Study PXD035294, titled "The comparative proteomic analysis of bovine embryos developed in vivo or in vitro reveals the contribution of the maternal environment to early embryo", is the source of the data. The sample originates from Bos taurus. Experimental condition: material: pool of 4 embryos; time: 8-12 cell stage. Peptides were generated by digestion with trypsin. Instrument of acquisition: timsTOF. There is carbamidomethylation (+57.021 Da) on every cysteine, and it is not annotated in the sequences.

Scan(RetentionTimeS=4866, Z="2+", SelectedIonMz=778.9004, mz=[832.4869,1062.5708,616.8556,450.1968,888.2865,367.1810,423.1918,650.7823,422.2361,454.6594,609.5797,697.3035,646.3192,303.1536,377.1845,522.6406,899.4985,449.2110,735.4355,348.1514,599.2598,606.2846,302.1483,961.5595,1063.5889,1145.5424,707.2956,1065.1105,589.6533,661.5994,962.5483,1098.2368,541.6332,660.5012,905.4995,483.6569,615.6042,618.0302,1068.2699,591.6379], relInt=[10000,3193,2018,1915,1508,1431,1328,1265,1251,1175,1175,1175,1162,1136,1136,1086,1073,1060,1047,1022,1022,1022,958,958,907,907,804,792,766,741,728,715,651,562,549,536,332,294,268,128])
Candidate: EFAFTEPLVTFQK (prob. 0.90)
Modified residues: none; Theoretical neutral mass: 1555.7922 Da; Error: -3.9 ppm; Cleavages seen: 5 of 12; From protein: Centrosomal protein of 55 kDa (CEP55, E1B8M0); Protein's organism: Bos taurus; Measured neutral mass: 1555.786 Da; Order not fixed by the main ion series: E1-A3, T5-E6, L8-T10, F11-K13
Marked peaks:
y3 422.2361
y6 735.4355
y7 832.4869
y9 1062.5708
b3 348.1514
b6-H2O 707.2956